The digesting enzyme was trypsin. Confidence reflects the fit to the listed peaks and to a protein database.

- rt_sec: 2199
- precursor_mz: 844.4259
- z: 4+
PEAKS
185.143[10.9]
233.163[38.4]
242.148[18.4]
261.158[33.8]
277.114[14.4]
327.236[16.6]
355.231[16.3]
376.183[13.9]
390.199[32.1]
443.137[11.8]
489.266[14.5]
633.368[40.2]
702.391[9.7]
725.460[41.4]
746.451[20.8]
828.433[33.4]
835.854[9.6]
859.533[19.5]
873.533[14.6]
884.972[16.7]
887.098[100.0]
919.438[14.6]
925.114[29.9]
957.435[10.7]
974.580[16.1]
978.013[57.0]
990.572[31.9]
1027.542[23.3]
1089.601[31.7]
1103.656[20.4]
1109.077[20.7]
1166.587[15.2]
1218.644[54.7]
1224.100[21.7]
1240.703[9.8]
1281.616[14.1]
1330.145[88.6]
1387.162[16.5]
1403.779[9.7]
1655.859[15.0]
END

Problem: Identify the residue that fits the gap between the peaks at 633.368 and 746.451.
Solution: Observed 113.083, residue mass 113.084, matched to leucine or isoleucine (L/I).

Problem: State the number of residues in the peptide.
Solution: A total of 27 residues.

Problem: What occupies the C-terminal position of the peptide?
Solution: Arginine (R)

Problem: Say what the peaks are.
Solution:
a2	233.16
b2	261.16
internal FE	277.11
internal FEV	376.18
b3	390.20
internal PDDD	443.14
b4	489.27
y5	633.37
y11(2+)	702.39
y6	746.45
y13(2+)	828.43
y7	859.53
y14(2+)	884.97
y21(3+)	887.10
y22(3+)	925.11
y15(2+)	978.01
y8	990.57
y16(2+)	1027.54
y9	1103.66
y17(2+)	1109.08
y18(2+)	1166.59
y19(2+)	1224.10
y10	1240.70
y20(2+)	1281.62
y21(2+)	1330.15
y22(2+)	1387.16
y11	1403.78
y13	1655.86

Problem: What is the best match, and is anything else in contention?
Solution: IFEVLNPDDDYVWIHDYHLMILPTFLR
Assignment confidence: 99%
Other contenders: none close